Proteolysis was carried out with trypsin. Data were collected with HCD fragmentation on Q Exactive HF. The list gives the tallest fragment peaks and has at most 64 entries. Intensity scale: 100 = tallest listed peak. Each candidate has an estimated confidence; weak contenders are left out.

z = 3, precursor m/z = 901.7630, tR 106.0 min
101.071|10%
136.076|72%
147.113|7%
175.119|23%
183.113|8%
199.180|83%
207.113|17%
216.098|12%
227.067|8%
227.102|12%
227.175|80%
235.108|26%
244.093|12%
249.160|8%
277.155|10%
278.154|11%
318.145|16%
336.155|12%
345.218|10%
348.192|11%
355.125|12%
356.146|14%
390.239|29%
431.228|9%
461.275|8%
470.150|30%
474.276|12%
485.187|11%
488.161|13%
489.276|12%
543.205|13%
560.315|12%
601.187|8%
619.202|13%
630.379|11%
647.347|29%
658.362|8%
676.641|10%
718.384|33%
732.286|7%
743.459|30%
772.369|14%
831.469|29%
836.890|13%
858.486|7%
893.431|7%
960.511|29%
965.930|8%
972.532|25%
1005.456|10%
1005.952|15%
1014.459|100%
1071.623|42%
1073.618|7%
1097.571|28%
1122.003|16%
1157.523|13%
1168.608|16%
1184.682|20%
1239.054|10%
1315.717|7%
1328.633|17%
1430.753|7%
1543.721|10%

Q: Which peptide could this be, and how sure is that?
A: LLYATNPEEESQC[Carbamidomethyl]AHELASASQVR
Posterior probability: 99%
Competing matches: nothing close

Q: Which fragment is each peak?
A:
  101.071 Q immonium
  136.076 Y immonium
  175.119 y1
  199.180 a2
  207.113 YA-CO internal
  216.098 TN internal
  227.102 PE internal
  227.175 b2
  235.108 YA internal
  249.160 LY-CO internal
  277.155 LY internal
  318.145 YAT-H2O internal
  336.155 YAT internal
  348.192 LYA internal
  356.146 PEE internal
  390.239 b3
  461.275 b4
  485.187 PEEE internal
  489.276 y4
  560.315 y5
  647.347 y6
  658.362 b6-H2O
  718.384 y7
  772.369 y14²⁺
  831.469 y8
  836.890 y15²⁺
  960.511 y9
  965.930 y17²⁺
  1005.456 y18-H2O²⁺
  1005.952 y18-NH3²⁺
  1014.459 y18²⁺
  1097.571 y10
  1122.003 y20²⁺
  1157.523 y21²⁺
  1168.608 y11
  1239.054 y22²⁺
  1328.633 y12
  1543.721 y14
Likely co-fragmented peptide: EDQDMIVNDIRPVMK (2+, m/z 901.94): y1 147.113, y2 278.154, y4 474.276, b4 488.161, b5 619.202, y5 630.379, b6 732.286, y6 743.459, y7 858.486, y8 972.532, y10 1184.682, y11 1315.717, y12 1430.753